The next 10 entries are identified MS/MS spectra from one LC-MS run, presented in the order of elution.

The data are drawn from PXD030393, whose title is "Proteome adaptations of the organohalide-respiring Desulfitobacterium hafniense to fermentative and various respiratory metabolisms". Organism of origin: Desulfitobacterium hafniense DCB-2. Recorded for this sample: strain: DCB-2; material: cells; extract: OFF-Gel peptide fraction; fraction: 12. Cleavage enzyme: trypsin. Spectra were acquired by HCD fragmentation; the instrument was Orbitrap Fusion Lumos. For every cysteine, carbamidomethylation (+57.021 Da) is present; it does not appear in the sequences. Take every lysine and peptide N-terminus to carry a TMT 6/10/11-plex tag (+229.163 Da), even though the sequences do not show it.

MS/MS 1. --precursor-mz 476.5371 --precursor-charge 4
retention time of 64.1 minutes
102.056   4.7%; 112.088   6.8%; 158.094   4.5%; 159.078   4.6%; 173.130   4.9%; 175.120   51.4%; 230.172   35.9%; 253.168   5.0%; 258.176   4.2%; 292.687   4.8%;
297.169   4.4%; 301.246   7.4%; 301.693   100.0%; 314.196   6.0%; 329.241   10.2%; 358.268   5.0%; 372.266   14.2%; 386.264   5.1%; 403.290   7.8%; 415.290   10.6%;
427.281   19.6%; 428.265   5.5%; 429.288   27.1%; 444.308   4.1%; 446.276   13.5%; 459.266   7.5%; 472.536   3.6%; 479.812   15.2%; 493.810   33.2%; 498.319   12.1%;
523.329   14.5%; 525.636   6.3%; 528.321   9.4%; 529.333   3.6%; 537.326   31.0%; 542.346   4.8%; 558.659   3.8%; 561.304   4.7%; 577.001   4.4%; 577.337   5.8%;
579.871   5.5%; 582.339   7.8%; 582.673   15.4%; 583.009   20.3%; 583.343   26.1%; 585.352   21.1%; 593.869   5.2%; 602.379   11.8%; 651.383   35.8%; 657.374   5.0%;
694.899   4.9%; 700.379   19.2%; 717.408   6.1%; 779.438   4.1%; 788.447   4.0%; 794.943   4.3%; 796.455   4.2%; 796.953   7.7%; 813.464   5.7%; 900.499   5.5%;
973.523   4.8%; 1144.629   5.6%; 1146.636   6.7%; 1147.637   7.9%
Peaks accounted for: y5²⁺ = 301.693, y1 = 175.120, cleaved tag = 230.172, b8²⁺ = 651.383, b5²⁺ = 493.810, b6²⁺ = 537.326, b4²⁺ = 429.288, y5-NH3 = 585.352, y3-NH3 = 427.281, y6-NH3 = 700.379, b3²⁺ = 372.266, y4-NH3 = 498.319, y5 = 602.379, int(GK) = 415.290, b1 = 329.241, b6-H2O²⁺ = 528.321, y8²⁺ = 459.266, a1 = 301.246, imm(R-NH3) = 112.088, y12³⁺ = 525.636, y6 = 717.408, y2-NH3 = 314.196, y7-NH3 = 813.464, y8-NH3 = 900.499, int(SALR) = 428.265, b7²⁺ = 593.869, b2 = 386.264, a2 = 358.268, b9²⁺ = 694.899, y5-H2O²⁺ = 292.687, imm(E) = 102.056, int(SA) = 159.078, y1-NH3 = 158.094, y4²⁺ = 258.176, y12-NH3²⁺ = 779.438, y3 = 444.308, int(GKN) = 529.333
Hits:
1) VGKNESLDSALRR [99%]
Mods: only the fixed ones | Formula: C75[13C]8H145N23[15N]2O25 | Calculated monoisotopic mass: 1902.1053 Da | Precursor error: +7.4 ppm | Backbone bonds with an ion: 11 of 12 | Protein: Small ribosomal subunit protein bS21 (rpsU, B8FUM7) | Residues: 6-18 | Stretches of unproven order: L11-R12

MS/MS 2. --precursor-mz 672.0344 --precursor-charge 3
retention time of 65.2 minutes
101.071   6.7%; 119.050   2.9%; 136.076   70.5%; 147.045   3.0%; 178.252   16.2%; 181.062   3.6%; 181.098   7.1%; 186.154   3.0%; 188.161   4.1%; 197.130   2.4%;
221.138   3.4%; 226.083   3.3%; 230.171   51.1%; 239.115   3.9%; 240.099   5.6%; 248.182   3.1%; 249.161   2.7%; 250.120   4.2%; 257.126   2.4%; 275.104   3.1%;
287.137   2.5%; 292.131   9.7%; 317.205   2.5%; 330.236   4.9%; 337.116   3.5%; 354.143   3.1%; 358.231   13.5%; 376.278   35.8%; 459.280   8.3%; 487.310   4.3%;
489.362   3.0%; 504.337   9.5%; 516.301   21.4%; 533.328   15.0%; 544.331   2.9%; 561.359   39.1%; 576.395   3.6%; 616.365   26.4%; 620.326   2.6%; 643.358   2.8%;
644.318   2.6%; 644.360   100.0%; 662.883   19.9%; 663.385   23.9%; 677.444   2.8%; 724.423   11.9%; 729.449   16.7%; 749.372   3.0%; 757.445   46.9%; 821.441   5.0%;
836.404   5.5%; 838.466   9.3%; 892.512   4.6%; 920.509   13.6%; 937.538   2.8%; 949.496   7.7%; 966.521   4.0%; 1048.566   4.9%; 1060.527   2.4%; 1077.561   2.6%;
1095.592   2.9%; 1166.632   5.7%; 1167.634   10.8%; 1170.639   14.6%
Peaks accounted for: b4 = 644.360, imm(Y) = 136.076, cleaved tag = 230.171, b5 = 757.445, y3 = 561.359, y1 = 376.278, a4 = 616.365, b3 = 516.301, a5 = 729.449, b6 = 920.509, b1 = 358.231, y4 = 724.423, int(YQ) = 292.131, y2 = 504.337, y5 = 838.466, b2 = 459.280, y6-NH3 = 949.496, imm(Q) = 101.071, y5-NH3 = 821.441, b7 = 1048.566, a1 = 330.236, a6 = 892.512, y2-NH3 = 487.310, y6 = 966.521, y3-NH3 = 544.331, y7-NH3 = 1077.561, int(TGQ) = 287.137, int(QQ) = 257.126
Hits:
1) QTGQIYQQNYGQK [99%]
Mods: only the fixed ones | Formula: C83[13C]8H142N22[15N]2O27 | Calculated monoisotopic mass: 2013.0685 Da | Precursor error: +6.4 ppm | Backbone bonds with an ion: 12 of 12 | Protein: Radical SAM domain protein (Dhaf_2925, B8FYM5) | Residues: 328-340 | Stretches of unproven order: none

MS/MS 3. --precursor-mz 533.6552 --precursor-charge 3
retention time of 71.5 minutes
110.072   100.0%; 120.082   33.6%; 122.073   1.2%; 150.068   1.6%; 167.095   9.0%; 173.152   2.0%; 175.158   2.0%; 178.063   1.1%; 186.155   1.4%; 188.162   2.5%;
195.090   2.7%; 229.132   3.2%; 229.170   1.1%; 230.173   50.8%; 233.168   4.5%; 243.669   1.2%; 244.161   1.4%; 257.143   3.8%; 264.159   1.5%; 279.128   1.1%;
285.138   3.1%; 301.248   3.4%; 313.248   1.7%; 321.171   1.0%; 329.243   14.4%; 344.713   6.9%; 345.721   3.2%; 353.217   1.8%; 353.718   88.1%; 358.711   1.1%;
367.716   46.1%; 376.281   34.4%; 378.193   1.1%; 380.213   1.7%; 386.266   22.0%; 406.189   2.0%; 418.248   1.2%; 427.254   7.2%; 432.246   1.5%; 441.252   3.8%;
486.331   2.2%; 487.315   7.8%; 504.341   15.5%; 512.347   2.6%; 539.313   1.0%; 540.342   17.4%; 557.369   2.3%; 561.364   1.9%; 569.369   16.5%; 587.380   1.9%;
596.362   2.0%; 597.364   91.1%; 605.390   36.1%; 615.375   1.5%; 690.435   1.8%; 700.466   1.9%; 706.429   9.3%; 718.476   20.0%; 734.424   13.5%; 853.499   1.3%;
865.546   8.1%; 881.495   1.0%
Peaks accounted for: imm(H) = 110.072, b5 = 597.364, cleaved tag = 230.173, b6²⁺ = 367.716, y3 = 605.390, y1 = 376.281, imm(F) = 120.082, b2 = 386.266, y4 = 718.476, b4 = 540.342, a5 = 569.369, y2 = 504.341, b1 = 329.243, b6 = 734.424, a6 = 706.429, int(GH-CO) = 167.095, y5 = 865.546, y2-NH3 = 487.315, b7²⁺ = 441.252, int(HF-CO) = 257.143, a1 = 301.248, int(HF) = 285.138, int(GH) = 195.090, a4 = 512.347, y2-H2O = 486.331, y4-H2O = 700.466, y3-H2O = 587.380, b7-H2O²⁺ = 432.246, y2-NH3²⁺ = 244.161, a7 = 853.499, b6-H2O²⁺ = 358.711, b9-H2O²⁺ = 539.313, b7 = 881.495
Hits:
1) VGPGGHFLTQK [99%]
Mods: only the fixed ones | Formula: C68[13C]8H121N17[15N]2O18 | Calculated monoisotopic mass: 1597.9346 Da | Precursor error: +5.7 ppm | Backbone bonds with an ion: 9 of 10 | Protein: Glycine betaine methyltransferase (mtgB, Q24SP7) | Residues: 396-406 | Stretches of unproven order: P3-G4

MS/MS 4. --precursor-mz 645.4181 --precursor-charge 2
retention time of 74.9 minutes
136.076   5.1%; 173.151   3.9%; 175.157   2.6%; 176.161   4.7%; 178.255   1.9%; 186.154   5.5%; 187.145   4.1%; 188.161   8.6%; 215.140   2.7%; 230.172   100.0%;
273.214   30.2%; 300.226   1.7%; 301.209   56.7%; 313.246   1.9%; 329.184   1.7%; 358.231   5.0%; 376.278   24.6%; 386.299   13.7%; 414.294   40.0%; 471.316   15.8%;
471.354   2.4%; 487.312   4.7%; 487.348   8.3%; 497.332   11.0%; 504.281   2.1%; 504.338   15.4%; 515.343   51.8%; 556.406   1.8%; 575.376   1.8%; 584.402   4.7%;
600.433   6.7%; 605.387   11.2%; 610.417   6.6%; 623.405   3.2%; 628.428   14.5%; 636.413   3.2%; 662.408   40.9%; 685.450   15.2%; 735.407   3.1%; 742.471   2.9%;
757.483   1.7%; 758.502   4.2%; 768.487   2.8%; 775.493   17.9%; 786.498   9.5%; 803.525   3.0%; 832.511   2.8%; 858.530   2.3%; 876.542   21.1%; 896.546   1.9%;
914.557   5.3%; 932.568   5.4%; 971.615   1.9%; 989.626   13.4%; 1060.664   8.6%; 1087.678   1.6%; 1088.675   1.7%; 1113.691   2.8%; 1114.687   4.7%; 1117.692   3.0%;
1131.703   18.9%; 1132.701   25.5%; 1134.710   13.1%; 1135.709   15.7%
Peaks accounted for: cleaved tag = 230.172, b1 = 301.209, b3 = 515.343, y4 = 662.408, b2 = 414.294, a1 = 273.214, y1 = 376.278, y6 = 876.542, y5 = 775.493, y2 = 504.338, b5 = 685.450, b4 = 628.428, a2 = 386.299, y7 = 989.626, y3 = 605.387, b3-H2O = 497.332, b6 = 786.498, a3 = 487.348, a4 = 600.433, b4-H2O = 610.417, b7 = 914.557, y2-NH3 = 487.312, a6 = 758.502, int(LT-CO) = 187.145, precursor-H2O²⁺ = 636.413, b6-H2O = 768.487, int(LT) = 215.140, y6-H2O = 858.530, b7-H2O = 896.546, y7-H2O = 971.615, y5-H2O = 757.483
Hits:
1) ALTIGTQK [99%]
Mods: only the fixed ones | Formula: C52[13C]8H106N12[15N]2O16 | Calculated monoisotopic mass: 1288.8120 Da | Precursor error: +7.4 ppm | Backbone bonds with an ion: 7 of 7 | Protein: Zinc metalloprotease (Dhaf_3701, B8FR30) | Residues: 194-201 | Stretches of unproven order: none

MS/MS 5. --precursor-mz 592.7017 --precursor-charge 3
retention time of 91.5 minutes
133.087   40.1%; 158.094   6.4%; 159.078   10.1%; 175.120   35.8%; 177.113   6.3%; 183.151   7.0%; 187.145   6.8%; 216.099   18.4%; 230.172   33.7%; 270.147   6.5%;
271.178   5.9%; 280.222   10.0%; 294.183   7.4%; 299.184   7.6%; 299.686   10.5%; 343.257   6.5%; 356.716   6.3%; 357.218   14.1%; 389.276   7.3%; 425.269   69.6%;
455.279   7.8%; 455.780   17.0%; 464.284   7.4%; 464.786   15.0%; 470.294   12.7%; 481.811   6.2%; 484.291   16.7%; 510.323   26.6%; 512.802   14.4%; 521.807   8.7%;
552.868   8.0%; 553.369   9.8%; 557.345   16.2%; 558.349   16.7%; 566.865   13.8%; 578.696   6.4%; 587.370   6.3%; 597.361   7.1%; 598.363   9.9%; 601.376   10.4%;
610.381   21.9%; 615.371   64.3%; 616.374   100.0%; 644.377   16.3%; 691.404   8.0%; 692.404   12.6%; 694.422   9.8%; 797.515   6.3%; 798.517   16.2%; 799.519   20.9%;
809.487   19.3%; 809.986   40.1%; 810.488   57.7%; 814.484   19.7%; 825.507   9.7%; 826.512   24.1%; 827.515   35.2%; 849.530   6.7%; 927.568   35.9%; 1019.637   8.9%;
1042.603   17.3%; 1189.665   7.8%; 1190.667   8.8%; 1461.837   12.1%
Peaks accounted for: b3²⁺ = 425.269, y9 = 927.568, y1 = 175.120, cleaved tag = 230.172, b5²⁺ = 510.323, b7²⁺ = 610.381, y8 = 814.484, y10 = 1042.603, b6-NH3²⁺ = 558.349, y6 = 644.377, y5 = 557.345, y10-H2O²⁺ = 512.802, b6²⁺ = 566.865, b7-H2O²⁺ = 601.376, b9²⁺ = 694.422, b5 = 1019.637, y11 isotope = 1190.667, y10²⁺ = 521.807, y9-H2O²⁺ = 455.279, y11 = 1189.665, y9²⁺ = 464.284, b3 = 849.530, int(PAT) = 270.147, y1-NH3 = 158.094, b4²⁺ = 481.811, y2-NH3 = 271.178
Hits:
1) KFDLGISPATIR [99%]
Mods: only the fixed ones | Formula: C76[13C]8H140N18[15N]2O21 | Calculated monoisotopic mass: 1775.0711 Da | Precursor error: +6.8 ppm | Backbone bonds with an ion: 9 of 11 | Protein: Heat-inducible transcription repressor HrcA (hrcA, B8FUN6) | Residues: 33-44 | Stretches of unproven order: P8-A9, T10-I11

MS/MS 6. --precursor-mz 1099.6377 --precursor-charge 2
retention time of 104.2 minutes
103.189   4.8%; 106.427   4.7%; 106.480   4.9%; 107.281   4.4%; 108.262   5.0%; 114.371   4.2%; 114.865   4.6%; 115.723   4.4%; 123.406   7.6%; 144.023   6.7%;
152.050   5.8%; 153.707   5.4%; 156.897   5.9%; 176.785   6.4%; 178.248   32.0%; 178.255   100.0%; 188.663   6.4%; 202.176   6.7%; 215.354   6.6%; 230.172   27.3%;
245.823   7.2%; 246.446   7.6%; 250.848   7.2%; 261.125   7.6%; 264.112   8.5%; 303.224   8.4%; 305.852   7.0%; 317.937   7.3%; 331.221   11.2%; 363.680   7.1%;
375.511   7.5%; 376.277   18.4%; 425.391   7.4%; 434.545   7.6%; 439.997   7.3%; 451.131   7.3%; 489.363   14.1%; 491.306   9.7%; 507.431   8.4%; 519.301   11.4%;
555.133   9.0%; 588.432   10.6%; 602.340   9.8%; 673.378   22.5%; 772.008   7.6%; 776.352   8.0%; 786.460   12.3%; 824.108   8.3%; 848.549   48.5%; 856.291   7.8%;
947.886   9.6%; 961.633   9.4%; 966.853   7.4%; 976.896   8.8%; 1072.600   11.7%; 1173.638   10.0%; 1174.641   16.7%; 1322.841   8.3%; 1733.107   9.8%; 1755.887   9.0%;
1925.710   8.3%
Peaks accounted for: y5 = 848.549, cleaved tag = 230.172, b5-CH4SO = 673.378, y1 = 376.277, y2 = 489.363, b6-CH4SO = 786.460, b3 = 519.301, b1 = 331.221, y3 = 588.432, b10-CH4SO = 1173.638, b4-CH4SO = 602.340, a3 = 491.306, y6 = 961.633, a1 = 303.224
Hits:
1) TSTM(+15.99)ALTNATLPYVLK [90%]
Mods: oxidation on M4 | Formula: C93[13C]8H170N20[15N]2O29S | Calculated monoisotopic mass: 2197.2434 Da | Precursor error: +7.9 ppm | Backbone bonds with an ion: 7 of 15 | Protein: Alanine dehydrogenase (Dhaf_2068, B8FRW7) | Residues: 309-324 | Stretches of unproven order: S2-T3, M4-T10, P12-Y13

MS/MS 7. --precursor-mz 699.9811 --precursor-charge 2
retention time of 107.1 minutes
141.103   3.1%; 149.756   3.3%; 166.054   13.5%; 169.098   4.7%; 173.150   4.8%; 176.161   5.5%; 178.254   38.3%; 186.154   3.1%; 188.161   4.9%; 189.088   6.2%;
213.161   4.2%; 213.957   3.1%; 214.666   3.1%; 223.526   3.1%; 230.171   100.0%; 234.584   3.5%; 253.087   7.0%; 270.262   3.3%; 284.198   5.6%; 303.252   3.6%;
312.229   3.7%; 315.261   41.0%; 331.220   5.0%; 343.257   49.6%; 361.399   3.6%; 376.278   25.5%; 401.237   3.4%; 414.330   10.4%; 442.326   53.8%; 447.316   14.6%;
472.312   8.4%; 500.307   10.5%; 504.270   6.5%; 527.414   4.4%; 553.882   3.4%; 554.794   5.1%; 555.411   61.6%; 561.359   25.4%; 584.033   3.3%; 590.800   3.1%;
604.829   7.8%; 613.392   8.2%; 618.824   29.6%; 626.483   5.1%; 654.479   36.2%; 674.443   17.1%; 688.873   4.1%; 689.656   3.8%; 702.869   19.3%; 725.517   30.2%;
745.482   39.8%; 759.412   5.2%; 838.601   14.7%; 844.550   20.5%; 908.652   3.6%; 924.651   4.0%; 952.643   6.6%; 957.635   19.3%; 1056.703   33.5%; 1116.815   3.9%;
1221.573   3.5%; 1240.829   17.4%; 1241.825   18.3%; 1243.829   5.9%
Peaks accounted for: cleaved tag = 230.171, b3 = 555.411, b2 = 442.326, b1 = 343.257, a1 = 315.261, y5 = 745.482, b4 = 654.479, y8 = 1056.703, b5 = 725.517, y1 = 376.278, y3 = 561.359, y6 = 844.550, y7 = 957.635, y4 = 674.443, b6 = 838.601, y2 = 447.316, a2 = 414.330, b7 = 952.643, int(LVA) = 284.198, a4 = 626.483, a3 = 527.414, int(VL) = 213.161, a7 = 924.651, int(VLV) = 312.229
Hits:
1) IVLVALNAK [99%]
Mods: only the fixed ones | Formula: C60[13C]8H121N13[15N]2O15 | Calculated monoisotopic mass: 1397.9376 Da | Precursor error: +7.2 ppm | Backbone bonds with an ion: 8 of 8 | Protein: Radical SAM domain protein (Dhaf_4724, B8FYW7) | Residues: 3-11 | Stretches of unproven order: none

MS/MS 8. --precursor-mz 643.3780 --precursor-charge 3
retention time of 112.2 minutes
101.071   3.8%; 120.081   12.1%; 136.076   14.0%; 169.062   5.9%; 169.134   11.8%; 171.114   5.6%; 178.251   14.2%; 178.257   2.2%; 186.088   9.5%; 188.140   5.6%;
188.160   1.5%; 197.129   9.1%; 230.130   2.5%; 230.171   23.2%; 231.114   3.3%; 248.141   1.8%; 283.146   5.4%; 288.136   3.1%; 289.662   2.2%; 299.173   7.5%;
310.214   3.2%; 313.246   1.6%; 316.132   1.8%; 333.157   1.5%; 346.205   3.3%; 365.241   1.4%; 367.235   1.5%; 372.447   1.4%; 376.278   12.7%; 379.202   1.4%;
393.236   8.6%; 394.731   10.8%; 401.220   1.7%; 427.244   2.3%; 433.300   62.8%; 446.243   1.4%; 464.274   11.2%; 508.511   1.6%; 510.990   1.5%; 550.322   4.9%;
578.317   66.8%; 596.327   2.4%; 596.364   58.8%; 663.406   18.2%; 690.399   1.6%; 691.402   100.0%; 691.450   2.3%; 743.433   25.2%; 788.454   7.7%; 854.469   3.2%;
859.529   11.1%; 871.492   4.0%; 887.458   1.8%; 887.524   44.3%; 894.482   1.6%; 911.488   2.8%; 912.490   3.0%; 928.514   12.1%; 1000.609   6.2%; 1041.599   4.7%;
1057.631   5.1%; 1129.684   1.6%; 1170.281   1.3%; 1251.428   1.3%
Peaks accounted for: b4 = 691.402, b3 = 578.317, y2 = 433.300, y3 = 596.364, b6 = 887.524, y4 = 743.433, cleaved tag = 230.171, a4 = 663.406, imm(Y) = 136.076, y1 = 376.278, y6 = 928.514, imm(F) = 120.081, int(PV-CO) = 169.134, b2 = 464.274, a6 = 859.529, int(AN) = 186.088, int(PV) = 197.129, b1 = 393.236, b5 = 788.454, int(ANL) = 299.173, b7 = 1000.609, int(LG) = 171.114, b8 = 1057.631, a3 = 550.322, y7 = 1041.599, y5 = 871.492, imm(Q) = 101.071, y5-NH3 = 854.469, int(LPV) = 310.214, y6-NH3 isotope = 912.490, y6-NH3 = 911.488, int(PVLG) = 367.235, int(GQF) = 333.157, a1 = 365.241, int(LGQF) = 446.243
Hits:
1) YANLPVLGQFYGK [99%]
Mods: only the fixed ones | Formula: C87[13C]8H144N18[15N]2O22 | Calculated monoisotopic mass: 1927.0973 Da | Precursor error: +7.7 ppm | Backbone bonds with an ion: 12 of 12 | Protein: Periplasmic binding protein (Dhaf_4265, B8FUK0) | Residues: 129-141 | Stretches of unproven order: none

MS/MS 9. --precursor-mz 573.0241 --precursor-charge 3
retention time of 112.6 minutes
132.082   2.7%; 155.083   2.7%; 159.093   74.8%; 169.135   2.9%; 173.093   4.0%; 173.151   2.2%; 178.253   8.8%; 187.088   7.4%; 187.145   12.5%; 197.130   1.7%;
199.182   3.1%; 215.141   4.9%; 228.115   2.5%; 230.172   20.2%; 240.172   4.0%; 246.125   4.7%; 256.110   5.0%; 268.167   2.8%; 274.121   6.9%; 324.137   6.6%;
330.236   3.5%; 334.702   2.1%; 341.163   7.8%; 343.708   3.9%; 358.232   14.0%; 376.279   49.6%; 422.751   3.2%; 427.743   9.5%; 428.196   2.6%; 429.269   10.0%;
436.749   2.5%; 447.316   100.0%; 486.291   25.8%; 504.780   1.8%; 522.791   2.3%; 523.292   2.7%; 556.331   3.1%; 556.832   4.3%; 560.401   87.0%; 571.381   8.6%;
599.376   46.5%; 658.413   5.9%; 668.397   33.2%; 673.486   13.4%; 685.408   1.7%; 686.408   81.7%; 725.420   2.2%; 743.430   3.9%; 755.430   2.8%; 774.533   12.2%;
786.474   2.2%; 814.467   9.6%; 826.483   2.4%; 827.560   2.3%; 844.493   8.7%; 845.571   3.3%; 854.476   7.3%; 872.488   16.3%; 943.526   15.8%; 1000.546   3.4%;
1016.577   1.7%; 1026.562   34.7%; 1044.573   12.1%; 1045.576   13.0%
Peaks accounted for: y2 = 447.316, y3 = 560.401, b5 = 686.408, imm(W) = 159.093, y1 = 376.279, b4 = 599.376, b8-H2O = 1026.562, b5-H2O = 668.397, b3 = 486.291, cleaved tag = 230.172, b6 = 872.488, b7 = 943.526, b1 = 358.232, y4 = 673.486, b8 isotope = 1045.576, int(TI-CO) = 187.145, y5 = 774.533, b8 = 1044.573, b2 = 429.269, a6 = 844.493, a4 = 571.381, b6-H2O = 854.476, int(SW) = 274.121, a5 = 658.413, int(SW-H2O) = 256.110, int(TI) = 215.141, int(SW-CO) = 246.125, int(AT) = 173.093, a1 = 330.236, y6 = 845.571, int(AT-H2O) = 155.083, y6-H2O = 827.560, int(TI-H2O) = 197.130, a8 = 1016.577
Hits:
1) QAGLSWATILAK [99%]
Mods: only the fixed ones | Formula: C74[13C]8H135N17[15N]2O20 | Calculated monoisotopic mass: 1716.0340 Da | Precursor error: +9.6 ppm | Backbone bonds with an ion: 11 of 11 | Protein: DNA-3-methyladenine glycosylase I (Dhaf_1933, B8FR58) | Residues: 45-56 | Stretches of unproven order: none

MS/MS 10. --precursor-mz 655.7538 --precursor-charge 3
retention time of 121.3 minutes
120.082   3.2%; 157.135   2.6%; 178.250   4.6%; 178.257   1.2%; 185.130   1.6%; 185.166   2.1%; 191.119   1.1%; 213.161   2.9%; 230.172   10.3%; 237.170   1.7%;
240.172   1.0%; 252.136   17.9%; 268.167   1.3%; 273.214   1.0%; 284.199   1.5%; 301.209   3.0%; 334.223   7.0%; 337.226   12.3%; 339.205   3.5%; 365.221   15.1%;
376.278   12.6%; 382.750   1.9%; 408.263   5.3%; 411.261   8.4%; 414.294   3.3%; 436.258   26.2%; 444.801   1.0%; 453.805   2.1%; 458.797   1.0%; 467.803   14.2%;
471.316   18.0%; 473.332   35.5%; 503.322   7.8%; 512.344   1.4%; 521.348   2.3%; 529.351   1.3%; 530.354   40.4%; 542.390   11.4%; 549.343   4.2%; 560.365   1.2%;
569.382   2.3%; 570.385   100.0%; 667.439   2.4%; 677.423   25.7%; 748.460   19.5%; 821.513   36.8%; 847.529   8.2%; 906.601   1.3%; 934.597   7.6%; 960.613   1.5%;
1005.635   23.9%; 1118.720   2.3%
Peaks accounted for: b4 = 570.385, y3 = 530.354, b7 = 821.513, y2 = 473.332, int(PPGLA) = 436.258, y4 = 677.423, b9 = 1005.635, y5 = 748.460, b3 = 471.316, int(PPG) = 252.136, int(PPGL) = 365.221, y1 = 376.278, a4 = 542.390, cleaved tag = 230.172, y6 = 847.529, b8 = 934.597, int(PPGLAI) = 549.343, int(PGLA) = 339.205, b2 = 414.294, imm(F) = 120.082, b1 = 301.209, int(IV) = 213.161, int(LA-CO) = 157.135, b5 = 667.439, b10 = 1118.720, int(IV-CO) = 185.166, y2²⁺ = 237.170, int(LA) = 185.130, y7 = 960.613, int(AIV) = 284.199, y3-H2O = 512.344, a8 = 906.601, int(PGL) = 268.167, a1 = 273.214
Hits:
1) AIGVPPGLAIVAFGPK [99%]
Mods: only the fixed ones | Formula: C89[13C]8H159N19[15N]2O21 | Calculated monoisotopic mass: 1964.2228 Da | Precursor error: +8.5 ppm | Backbone bonds with an ion: 14 of 15 | Protein: Alanine--glyoxylate transaminase (Dhaf_4850, B8G0A9) | Residues: 197-212 | Stretches of unproven order: P6-G7